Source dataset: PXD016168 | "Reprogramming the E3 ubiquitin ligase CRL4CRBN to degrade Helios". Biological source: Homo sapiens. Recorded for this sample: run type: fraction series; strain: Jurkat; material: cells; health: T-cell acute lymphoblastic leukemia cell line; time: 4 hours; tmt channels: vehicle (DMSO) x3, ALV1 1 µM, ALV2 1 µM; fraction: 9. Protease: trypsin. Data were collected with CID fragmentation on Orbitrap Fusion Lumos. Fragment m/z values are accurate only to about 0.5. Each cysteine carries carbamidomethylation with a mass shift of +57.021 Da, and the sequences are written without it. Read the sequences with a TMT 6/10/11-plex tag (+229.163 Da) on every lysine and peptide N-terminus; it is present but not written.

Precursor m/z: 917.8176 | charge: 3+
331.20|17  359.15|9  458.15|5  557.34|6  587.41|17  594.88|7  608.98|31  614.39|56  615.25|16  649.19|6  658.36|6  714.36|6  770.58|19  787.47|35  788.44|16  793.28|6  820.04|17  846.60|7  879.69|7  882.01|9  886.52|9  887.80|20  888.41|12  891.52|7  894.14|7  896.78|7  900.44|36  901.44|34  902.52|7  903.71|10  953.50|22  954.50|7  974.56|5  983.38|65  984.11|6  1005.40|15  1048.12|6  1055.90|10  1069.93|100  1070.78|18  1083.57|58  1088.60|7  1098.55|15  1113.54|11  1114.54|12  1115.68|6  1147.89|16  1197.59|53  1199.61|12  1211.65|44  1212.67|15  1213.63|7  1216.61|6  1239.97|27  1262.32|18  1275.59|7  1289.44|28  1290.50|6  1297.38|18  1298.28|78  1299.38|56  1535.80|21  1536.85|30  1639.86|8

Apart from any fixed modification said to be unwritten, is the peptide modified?
No, there is none to report.

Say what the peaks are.
331.20 -> y(3) | 557.34 -> y(5) | 614.39 -> y(6) | 953.50 -> y(9) | 1113.54 -> y(10) | 1535.80 -> y(14) | 846.60 -> y(15)^2 | 983.38 -> y(17)^2 | 1147.89 -> y(20)^2 | 1197.59 -> y(21)^2 | 359.15 -> b(1) | 458.15 -> b(2) | 587.41 -> b(3) | 658.36 -> b(4) | 787.47 -> b(5) | 900.44 -> b(6) | 1216.61 -> b(8) | 608.98 -> b(8)^2 | 714.36 -> b(10)^2 | 770.58 -> b(11)^2 | 820.04 -> b(12)^2 | 1005.40 -> b(15)^2 | 1069.93 -> b(16)^2 | 1098.55 -> b(17)^2 | 1239.97 -> b(20)^2 | 1289.44 -> b(21)^2 | 1199.61 -> b(8)-NH3 | 615.25 -> y(6)+i | 788.44 -> b(5)+i | 954.50 -> y(9)+i

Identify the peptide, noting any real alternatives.
EVEAELCRPLLVCPLEGPEGVR, 99%

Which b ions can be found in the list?
b1, b2, b3, b4, b5, b6, b8, b10, b11, b12, b15, b16, b17, b20 and b21.